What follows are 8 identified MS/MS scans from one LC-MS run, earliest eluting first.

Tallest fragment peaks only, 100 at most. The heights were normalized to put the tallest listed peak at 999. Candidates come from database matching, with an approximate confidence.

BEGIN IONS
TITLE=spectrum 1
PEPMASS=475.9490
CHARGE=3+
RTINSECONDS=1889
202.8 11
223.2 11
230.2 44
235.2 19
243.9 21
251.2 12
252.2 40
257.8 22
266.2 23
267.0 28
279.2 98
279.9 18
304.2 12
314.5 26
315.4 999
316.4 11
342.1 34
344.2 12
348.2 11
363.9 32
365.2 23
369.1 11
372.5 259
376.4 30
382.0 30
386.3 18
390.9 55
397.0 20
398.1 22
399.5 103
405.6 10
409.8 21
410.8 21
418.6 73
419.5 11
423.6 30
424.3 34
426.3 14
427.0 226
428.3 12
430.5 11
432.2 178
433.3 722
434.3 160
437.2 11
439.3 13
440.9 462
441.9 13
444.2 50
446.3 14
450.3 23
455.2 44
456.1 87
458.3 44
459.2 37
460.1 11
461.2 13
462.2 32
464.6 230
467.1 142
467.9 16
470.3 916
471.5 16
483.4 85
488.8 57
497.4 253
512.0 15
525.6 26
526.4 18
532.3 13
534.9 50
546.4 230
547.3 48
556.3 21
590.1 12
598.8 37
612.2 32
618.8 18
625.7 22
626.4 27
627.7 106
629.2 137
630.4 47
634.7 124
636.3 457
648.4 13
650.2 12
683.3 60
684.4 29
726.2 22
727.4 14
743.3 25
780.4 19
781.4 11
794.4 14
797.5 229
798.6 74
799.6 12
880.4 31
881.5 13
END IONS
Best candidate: [TMT6plex]-RQN[Deamidated]NHIGK[TMT6plex] 90%; else [TMT6plex]-RQ[Deamidated]NNHIGK[TMT6plex] 10%
The doubt is over which residue is modified.
Chemical formula: C55[13C]8H106N18[15N]2O17
Mass error: -0.2 ppm
Protein match: 60S ribosomal protein L11 (PAPYR_9402, A0ABQ8UFL0)
Protein's organism: Paratrimastix pyriformis
Assigned peaks, assuming the first: 315.4 = b3 2+; 372.5 = b4 2+; 376.4 = y1; 399.5 = y5 2+; 432.2 = b5-NH3 2+ or b5-H2O 2+; 433.3 = y2; 434.3 = y2 iso1; 440.9 = b5 2+; 470.3 = parent-H2O 3+; 497.4 = b6 2+; 546.4 = y3; 547.3 = y3 iso1; 629.2 = b3; 743.3 = b4; 797.5 = y5; 798.6 = y5 iso1; 880.4 = b5; 881.5 = b5 iso1

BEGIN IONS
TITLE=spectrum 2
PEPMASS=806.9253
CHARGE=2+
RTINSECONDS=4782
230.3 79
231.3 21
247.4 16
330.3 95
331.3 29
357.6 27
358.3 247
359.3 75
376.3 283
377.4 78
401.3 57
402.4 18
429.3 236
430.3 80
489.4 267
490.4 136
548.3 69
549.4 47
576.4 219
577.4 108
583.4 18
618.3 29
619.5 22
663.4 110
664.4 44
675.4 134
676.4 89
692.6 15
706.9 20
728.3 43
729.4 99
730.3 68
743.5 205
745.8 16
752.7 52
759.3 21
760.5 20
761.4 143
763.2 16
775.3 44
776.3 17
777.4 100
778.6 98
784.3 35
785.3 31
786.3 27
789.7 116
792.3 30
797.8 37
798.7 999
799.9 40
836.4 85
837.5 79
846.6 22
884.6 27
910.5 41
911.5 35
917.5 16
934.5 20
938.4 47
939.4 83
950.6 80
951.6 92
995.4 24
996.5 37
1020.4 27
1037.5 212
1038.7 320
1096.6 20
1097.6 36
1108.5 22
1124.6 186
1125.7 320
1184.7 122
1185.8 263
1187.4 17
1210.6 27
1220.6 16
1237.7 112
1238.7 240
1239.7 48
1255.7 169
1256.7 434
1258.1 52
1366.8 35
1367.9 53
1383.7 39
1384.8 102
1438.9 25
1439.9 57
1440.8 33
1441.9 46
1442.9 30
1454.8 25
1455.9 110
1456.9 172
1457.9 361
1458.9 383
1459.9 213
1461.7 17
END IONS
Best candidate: [TMT6plex]-QAFSN[Deamidated]C[Carbamidomethyl]GEIK[TMT6plex] 85%
Chemical formula: C64[13C]8H115N15[15N]2O22S
Mass error: +1.7 ppm
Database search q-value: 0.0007
Protein match: Nucleolin S homeolog (PAPYR_8034, A0ABQ8UBH7)
Protein's organism: Paratrimastix pyriformis
Assigned peaks: 330.3 = a1; 358.3 = b1; 376.3 = y1; 377.4 = y1 iso1; 401.3 = a2; 429.3 = b2; 430.3 = b2 iso1; 489.4 = y2; 548.3 = a3; 576.4 = b3; 577.4 = b3 iso1; 618.3 = y3; 663.4 = b4; 664.4 = b4 iso1; 675.4 = y4; 761.4 = b5-NH3; 910.5 = a6; 938.4 = b6; 950.6 = y6; 995.4 = b7; 1037.5 = y7; 1096.6 = a8; 1124.6 = b8; 1184.7 = y8; 1220.6 = b9-NH3; 1237.7 = b9; 1238.7 = y9-NH3; 1239.7 = y9-NH3 iso1; 1255.7 = y9

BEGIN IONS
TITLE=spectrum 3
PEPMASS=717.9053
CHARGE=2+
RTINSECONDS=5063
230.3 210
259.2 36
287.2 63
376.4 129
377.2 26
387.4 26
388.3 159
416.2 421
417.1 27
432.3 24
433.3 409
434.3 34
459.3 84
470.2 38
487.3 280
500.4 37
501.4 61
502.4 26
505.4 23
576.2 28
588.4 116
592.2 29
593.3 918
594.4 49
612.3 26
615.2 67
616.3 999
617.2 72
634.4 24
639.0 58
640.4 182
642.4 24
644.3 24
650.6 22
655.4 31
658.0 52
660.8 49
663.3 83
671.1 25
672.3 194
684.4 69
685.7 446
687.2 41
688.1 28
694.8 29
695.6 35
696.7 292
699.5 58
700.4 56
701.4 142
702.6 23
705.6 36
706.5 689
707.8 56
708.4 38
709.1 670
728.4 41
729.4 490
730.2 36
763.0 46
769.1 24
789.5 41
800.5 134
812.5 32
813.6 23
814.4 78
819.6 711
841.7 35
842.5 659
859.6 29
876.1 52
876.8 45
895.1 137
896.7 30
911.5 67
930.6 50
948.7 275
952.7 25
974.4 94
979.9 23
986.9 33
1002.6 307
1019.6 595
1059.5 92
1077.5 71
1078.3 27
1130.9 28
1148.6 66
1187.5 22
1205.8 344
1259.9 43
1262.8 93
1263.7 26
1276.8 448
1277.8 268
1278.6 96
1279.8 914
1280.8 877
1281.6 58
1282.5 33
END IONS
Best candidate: [TMT6plex]-GQ[Deamidated]AELLC[Carbamidomethyl]GK[TMT6plex] 99%
Chemical formula: C56[13C]8H109N13[15N]2O19S
Mass error: +0.5 ppm
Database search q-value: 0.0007
Protein match: 60S acidic ribosomal protein P0 (PAPYR_723, A0ABQ8UW67)
Protein's organism: Paratrimastix pyriformis
Assigned peaks: 259.2 = a1; 287.2 = b1; 376.4 = y1; 377.2 = y1 iso1; 388.3 = a2; 416.2 = b2; 417.1 = b2 iso1; 433.3 = y2; 434.3 = y2 iso1; 459.3 = a3; 487.3 = b3; 588.4 = a4; 593.3 = y3; 594.4 = y3 iso1; 616.3 = b4; 617.2 = b4 iso1; 701.4 = a5; 706.5 = y4; 709.1 = parent-H2O 2+; 729.4 = b5; 730.2 = b5 iso1; 819.6 = y5; 842.5 = b6; 930.6 = y6-H2O; 948.7 = y6; 1002.6 = b7; 1019.6 = y7; 1059.5 = b8; 1148.6 = y8

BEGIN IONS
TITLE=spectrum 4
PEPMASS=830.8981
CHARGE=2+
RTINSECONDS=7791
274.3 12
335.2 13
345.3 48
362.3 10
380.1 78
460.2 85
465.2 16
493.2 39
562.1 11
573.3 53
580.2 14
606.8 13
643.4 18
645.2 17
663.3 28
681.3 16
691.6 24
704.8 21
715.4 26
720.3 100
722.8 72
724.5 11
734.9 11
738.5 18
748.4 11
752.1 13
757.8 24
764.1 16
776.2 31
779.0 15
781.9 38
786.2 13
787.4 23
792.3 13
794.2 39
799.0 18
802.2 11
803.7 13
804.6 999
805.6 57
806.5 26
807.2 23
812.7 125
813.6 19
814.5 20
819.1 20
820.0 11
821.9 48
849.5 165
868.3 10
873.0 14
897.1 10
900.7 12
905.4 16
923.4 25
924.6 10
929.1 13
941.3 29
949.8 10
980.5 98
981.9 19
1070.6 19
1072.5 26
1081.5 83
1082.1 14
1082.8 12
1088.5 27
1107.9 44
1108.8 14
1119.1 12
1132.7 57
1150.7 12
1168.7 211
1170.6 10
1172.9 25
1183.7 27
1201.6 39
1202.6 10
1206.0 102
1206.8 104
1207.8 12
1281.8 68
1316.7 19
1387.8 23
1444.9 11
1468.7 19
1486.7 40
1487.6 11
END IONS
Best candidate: SEYLSTMEFLDAVR 99%
Chemical formula: C73H113N17O25S
Mass error: +0.1 ppm
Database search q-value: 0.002
Protein match: Isocitrate dehydrogenase [NADP] (PAPYR_1538, A0ABQ8USP9)
Protein's organism: Paratrimastix pyriformis
Assigned peaks: 345.3 = y3; 380.1 = b3; 460.2 = y4; 493.2 = b4; 573.3 = y5; 663.3 = b6-H2O; 720.3 = y6; 787.4 = y13 2+; 821.9 = parent-H2O 2+; 849.5 = y7; 923.4 = b8-H2O; 941.3 = b8; 980.5 = y8; 1081.5 = y9; 1088.5 = b9; 1168.7 = y10; 1183.7 = b10-H2O; 1201.6 = b10; 1202.6 = b10 iso1; 1281.8 = y11; 1387.8 = b12; 1486.7 = b13; 1487.6 = b13 iso1

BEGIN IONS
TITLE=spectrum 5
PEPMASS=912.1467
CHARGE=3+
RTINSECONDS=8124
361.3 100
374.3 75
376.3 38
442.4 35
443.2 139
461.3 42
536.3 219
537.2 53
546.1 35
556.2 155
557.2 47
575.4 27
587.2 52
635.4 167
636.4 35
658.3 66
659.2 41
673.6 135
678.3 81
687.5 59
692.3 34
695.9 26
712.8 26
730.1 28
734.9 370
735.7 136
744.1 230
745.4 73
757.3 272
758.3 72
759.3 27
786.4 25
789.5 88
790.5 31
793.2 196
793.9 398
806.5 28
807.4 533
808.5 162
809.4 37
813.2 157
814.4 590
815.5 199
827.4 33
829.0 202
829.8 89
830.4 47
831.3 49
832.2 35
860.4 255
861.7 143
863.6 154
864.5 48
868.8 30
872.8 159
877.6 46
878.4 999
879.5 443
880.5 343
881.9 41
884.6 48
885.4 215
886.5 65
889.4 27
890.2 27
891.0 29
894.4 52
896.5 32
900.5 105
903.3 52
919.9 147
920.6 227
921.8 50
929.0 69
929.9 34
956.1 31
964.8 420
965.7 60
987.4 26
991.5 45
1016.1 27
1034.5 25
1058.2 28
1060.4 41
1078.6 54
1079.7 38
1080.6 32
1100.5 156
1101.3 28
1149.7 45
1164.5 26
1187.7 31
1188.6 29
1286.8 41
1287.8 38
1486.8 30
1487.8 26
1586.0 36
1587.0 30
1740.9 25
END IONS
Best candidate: [TMT6plex]-MPEAVGVPM[Oxidation]ESIVASIAN[Deamidated]GVC[Carbamidomethyl]K[TMT6plex] 98%
Chemical formula: C112[13C]8H202N26[15N]2O37S3
Mass error: +0.9 ppm
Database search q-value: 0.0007
Protein match: fructose-bisphosphate aldolase (FBA, A0SNW9)
Protein's organism: Paratrimastix pyriformis
Assigned peaks: 361.3 = b1; 376.3 = y1; 536.3 = y2; 537.2 = y2 iso1; 575.4 = y9 2+; 587.2 = b3; 635.4 = y3; 636.4 = y3 iso1; 658.3 = b4; 678.3 = b11-H2O 2+; 687.5 = b11 2+; 692.3 = y4; 734.9 = b12-H2O 2+; 744.1 = b12 2+; 757.3 = b5; 758.3 = b5 iso1; 789.5 = y13 2+ or y5-H2O; 793.2 = b13 2+; 807.4 = y5; 808.5 = y5 iso1; 814.4 = b6; 815.5 = b6 iso1; 829.0 = b14 2+; 860.4 = y6-H2O; 872.8 = b15 2+; 878.4 = y6; 879.5 = y6 iso1; 885.4 = a7; 919.9 = b16-H2O 2+; 929.0 = b16 2+; 964.8 = b17 2+; 991.5 = y7; 1078.6 = y8; 1079.7 = y8 iso1; 1100.5 = b20 2+; 1149.7 = y9; 1187.7 = y21 2+; 1486.8 = b12; 1487.8 = b12 iso1

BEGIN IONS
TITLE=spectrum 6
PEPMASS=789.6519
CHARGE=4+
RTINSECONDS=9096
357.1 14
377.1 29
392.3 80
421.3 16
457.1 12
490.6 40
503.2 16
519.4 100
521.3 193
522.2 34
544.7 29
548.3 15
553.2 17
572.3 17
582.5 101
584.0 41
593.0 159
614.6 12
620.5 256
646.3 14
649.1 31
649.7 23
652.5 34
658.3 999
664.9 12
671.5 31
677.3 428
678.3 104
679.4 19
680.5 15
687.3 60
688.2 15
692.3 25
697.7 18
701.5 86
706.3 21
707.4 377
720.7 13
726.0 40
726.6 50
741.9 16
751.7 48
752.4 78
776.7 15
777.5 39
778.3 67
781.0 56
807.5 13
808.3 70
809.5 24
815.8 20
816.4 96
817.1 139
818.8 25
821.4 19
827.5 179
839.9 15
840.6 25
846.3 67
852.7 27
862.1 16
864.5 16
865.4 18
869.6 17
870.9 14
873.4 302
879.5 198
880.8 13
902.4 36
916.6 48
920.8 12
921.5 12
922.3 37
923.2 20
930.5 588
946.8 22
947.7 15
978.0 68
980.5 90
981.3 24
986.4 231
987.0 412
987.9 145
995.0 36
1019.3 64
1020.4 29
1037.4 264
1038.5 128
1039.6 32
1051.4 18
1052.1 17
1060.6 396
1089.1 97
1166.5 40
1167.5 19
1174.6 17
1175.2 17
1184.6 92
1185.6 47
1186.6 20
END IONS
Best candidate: [TMT6plex]-SIAAVLGANHPLEELNLFGN[Deamidated]GMGVEGC[Carbamidomethyl]R 95%
Chemical formula: C133[13C]4H220N37[15N]O43S2
Mass error: +1.3 ppm
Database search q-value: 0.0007
Protein match: Ubiquitinconjugating enzyme subfamily protein (PAPYR_6789, A0ABQ8UK41)
Protein's organism: Paratrimastix pyriformis
Assigned peaks: 392.3 = y3; 519.4 = y10 2+; 521.3 = y4; 522.2 = y4 iso1; 582.5 = b10 2+; 593.0 = y11 2+; 671.5 = b5; 677.3 = y6; 678.3 = y6 iso1; 706.3 = y13 2+; 808.3 = y7; 816.4 = b14 2+; 827.5 = y15 2+; 873.4 = b15 2+; 930.5 = b16 2+; 980.5 = y9; 981.3 = y9 iso1; 987.0 = b17 2+; 1037.4 = y10; 1038.5 = y10 iso1; 1166.5 = y11-H2O; 1167.5 = y11-H2O iso1; 1184.6 = y11; 1185.6 = y11 iso1

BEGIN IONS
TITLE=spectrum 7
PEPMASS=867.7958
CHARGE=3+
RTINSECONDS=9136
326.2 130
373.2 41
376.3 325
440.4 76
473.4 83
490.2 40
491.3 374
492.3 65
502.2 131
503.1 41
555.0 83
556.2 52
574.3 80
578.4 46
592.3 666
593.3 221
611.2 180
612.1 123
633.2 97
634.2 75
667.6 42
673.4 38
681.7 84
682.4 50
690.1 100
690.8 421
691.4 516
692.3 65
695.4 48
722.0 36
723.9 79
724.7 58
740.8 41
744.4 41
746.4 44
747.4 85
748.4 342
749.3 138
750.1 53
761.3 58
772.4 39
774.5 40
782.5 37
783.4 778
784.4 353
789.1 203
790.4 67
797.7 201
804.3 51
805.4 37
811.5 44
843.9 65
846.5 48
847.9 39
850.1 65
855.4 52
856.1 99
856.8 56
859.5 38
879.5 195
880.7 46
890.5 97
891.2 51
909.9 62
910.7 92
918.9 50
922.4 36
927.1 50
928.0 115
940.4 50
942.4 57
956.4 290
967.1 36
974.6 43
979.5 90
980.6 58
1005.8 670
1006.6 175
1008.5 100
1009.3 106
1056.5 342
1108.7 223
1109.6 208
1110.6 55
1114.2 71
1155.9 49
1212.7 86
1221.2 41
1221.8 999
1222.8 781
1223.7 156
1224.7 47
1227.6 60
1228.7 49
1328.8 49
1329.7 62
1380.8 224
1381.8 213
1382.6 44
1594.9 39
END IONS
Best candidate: [TMT6plex]-YYNIPVEIPAGFEMGVTN[Deamidated]K[TMT6plex] 99%
Chemical formula: C115[13C]8H187N23[15N]2O34S
Mass error: +2.1 ppm
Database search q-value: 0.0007
Protein match: DNA helicase (PAPYR_5678, A0ABQ8ULA4)
Protein's organism: Paratrimastix pyriformis
Assigned peaks: 376.3 = y1; 473.4 = y2-H2O; 491.3 = y2; 492.3 = y2 iso1; 574.3 = y3-H2O; 578.4 = y8 2+; 592.3 = y3; 593.3 = y3 iso1; 673.4 = y4-H2O; 690.8 = y11 2+; 691.4 = y4; 692.3 = y4 iso1; 695.4 = b10 2+; 723.9 = b11 2+; 747.4 = y12 2+; 748.4 = y5; 749.3 = y5 iso1; 783.4 = b4; 784.4 = b4 iso1; 797.7 = b12 2+; 879.5 = y6; 956.4 = b15 2+; 979.5 = b6; 980.6 = b6 iso1; 1005.8 = b16 2+; 1008.5 = y7; 1056.5 = b17 2+; 1108.7 = b7; 1212.7 = y9; 1221.8 = b8; 1222.8 = b8 iso1; 1380.8 = y11; 1381.8 = y11 iso1

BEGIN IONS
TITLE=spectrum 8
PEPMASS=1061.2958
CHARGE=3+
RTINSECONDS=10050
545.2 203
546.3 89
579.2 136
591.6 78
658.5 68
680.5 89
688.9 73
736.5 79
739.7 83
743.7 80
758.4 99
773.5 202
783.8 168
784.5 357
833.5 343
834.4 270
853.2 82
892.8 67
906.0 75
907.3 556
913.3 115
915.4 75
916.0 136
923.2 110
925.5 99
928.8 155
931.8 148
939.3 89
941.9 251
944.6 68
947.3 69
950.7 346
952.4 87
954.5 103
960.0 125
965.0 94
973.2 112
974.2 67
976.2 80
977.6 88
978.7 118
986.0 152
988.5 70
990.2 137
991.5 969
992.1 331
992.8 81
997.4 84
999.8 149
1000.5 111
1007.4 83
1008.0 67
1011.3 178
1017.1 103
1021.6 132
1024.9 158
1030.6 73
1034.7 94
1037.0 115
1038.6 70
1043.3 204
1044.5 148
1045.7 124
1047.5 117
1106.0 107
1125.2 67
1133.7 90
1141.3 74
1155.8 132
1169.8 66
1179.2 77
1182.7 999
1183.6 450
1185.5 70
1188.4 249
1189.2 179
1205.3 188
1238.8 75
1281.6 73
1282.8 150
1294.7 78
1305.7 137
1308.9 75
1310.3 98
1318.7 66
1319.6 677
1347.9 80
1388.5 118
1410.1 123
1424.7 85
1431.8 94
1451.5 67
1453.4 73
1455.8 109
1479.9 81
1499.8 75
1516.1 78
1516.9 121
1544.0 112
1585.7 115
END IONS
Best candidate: [TMT6plex]-K[TMT6plex]TLEILPELAVFSVPNVVDIPTATR via the M+1 peak 85%; else [TMT6plex]-K[TMT6plex]TLEILPELAVFSVPN[Deamidated]VVDIPTATR 10%
The 1 Da shift has two readings: isotope or deamidation.
Chemical formula: C141[13C]8H248N32[15N]2O41
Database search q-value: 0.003
Protein match: CCT-theta (PAPYR_2880, A0ABQ8UNA1)
Protein's organism: Paratrimastix pyriformis
Assigned peaks, assuming the first: 545.2 = y5; 546.3 = y5 iso1; 579.2 = b6 2+; 658.5 = y6; 758.4 = y14 2+; 773.5 = y7 or a3; 784.5 = b10 2+ or b3-NH3; 833.5 = b11 2+; 907.3 = b12 2+; 950.7 = b13 2+; 965.0 = y18 2+; 991.5 = b14-H2O 2+ or b14-NH3 2+; 1000.5 = b14 2+; 1106.0 = b16 2+; 1182.7 = y11; 1183.6 = y11 iso1; 1281.6 = y12; 1318.7 = b20 2+; 1453.4 = b23 2+

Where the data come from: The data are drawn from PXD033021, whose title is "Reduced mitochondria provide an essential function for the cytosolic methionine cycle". The sample is from Paratrimastix pyriformis. Differential centrifugation fractions (9 pellets plus cytosol); SP3 trypsin digestion; TMT10plex labelling; pooled and high-pH reversed-phase fractionated into 8 fractions; nanoLC on 50 cm EASY-Spray column, Orbitrap Fusion SPS-MS3. Conditions of this sample: material: cells; tmt channels: differential centrifugation subcellular fractions (LOPIT). The protease used was trypsin. The fragmentation method was CID, and the measurements were made on Orbitrap Fusion. The fragment scans are low resolution (about ±0.5 m/z).